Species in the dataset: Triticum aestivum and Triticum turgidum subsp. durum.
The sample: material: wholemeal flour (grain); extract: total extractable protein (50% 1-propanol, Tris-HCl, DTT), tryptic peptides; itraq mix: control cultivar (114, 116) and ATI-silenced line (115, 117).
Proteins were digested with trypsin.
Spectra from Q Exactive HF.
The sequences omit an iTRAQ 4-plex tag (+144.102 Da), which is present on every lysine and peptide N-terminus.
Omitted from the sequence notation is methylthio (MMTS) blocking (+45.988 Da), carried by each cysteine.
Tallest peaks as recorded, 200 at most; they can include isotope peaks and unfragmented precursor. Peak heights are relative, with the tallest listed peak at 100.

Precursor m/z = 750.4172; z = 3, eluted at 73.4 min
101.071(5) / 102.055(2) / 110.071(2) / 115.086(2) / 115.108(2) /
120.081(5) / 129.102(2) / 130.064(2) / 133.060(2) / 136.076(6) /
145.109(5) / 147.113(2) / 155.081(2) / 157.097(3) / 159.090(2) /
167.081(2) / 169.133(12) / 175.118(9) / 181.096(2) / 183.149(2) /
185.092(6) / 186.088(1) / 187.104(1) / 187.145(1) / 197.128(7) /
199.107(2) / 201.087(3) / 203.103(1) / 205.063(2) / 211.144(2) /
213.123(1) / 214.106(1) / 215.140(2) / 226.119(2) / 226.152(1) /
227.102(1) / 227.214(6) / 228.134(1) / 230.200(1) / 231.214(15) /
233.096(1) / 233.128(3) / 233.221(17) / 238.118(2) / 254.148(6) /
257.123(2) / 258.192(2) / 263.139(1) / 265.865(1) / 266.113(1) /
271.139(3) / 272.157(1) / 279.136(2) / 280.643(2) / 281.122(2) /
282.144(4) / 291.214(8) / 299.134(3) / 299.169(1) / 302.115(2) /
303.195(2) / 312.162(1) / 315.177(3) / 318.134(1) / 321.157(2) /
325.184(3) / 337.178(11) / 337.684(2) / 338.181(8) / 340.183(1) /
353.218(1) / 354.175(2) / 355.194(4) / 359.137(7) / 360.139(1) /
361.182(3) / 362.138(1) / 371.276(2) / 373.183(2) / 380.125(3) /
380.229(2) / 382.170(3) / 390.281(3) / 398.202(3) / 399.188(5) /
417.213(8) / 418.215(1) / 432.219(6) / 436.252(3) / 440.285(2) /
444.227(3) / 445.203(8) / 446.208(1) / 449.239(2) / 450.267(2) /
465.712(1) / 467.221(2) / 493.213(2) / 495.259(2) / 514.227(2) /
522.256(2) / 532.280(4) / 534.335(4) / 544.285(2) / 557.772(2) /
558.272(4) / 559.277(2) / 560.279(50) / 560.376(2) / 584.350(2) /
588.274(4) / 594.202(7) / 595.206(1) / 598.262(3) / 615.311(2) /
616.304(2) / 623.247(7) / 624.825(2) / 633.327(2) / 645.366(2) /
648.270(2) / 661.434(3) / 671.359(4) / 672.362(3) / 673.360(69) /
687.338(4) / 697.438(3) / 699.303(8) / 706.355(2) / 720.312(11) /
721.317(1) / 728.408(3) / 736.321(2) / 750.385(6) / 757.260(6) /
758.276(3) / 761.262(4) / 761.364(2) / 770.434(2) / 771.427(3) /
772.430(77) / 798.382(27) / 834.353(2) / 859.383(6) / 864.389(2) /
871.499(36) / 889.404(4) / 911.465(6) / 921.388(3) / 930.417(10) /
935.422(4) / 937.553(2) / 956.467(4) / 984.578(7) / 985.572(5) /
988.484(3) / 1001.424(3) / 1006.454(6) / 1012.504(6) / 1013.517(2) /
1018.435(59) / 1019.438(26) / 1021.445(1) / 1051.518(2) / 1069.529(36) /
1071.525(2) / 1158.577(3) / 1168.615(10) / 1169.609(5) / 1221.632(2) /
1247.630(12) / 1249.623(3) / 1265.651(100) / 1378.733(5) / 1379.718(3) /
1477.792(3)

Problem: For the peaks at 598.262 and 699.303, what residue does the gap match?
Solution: Difference 101.041, in line with threonine (T) (residue mass 101.048).

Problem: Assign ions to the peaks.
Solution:
175.118	y1+ +R
467.221	y3+ +EY
598.262	y4+ +M
699.303	y5+ +T
798.382	y6+ +V
911.465	y7+ +I
1012.504	y8+ +T
1069.529	y9+ +G
1265.651	y11+ +PV
633.327	y11++
1378.733	y12+ +L
1477.792	y13+ +V
361.182	b2+ +SE
432.219	b3+ +A
560.279	b4+ +Q
673.360	b5+ +I
772.430	b6+ +V
871.499	b7+ +V
984.578	b8+ +L
321.157	y2-NH3+
1051.518	y9-H2O+
1247.630	y11-H2O+
532.280	a4+
645.366	a5+
129.102	int. VG-CO
157.097	int. VG
169.133	int. PV-CO
183.149	int. LP-CO
187.145	int. TI-CO
197.128	int. PV
201.087	int. EA
211.144	int. LP
215.140	int. TI
233.096	int. TM
254.148	int. PVG
272.157	int. GTI
355.194	int. PVGT
362.138	int. TME
440.285	int. QIVV
101.071	immonium Q
102.055	immonium E
136.076	immonium Y
145.109	tag ion
115.108	reporter

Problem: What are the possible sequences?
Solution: SEAQIVVLPVGTIVTMEYR
Confidence in the match: 0.99
Could also be: none found

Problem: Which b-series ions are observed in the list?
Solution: b2, b3, b4, b5, b6, b7 and b8.

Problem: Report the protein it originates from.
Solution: Subtilisin-chymotrypsin inhibitor WSCI (P82977, Triticum aestivum), residues 45 to 63 (shared; other genes: 7).

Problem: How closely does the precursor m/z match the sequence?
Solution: Calculated m/z 750.4159 implies an error of +1.7 ppm.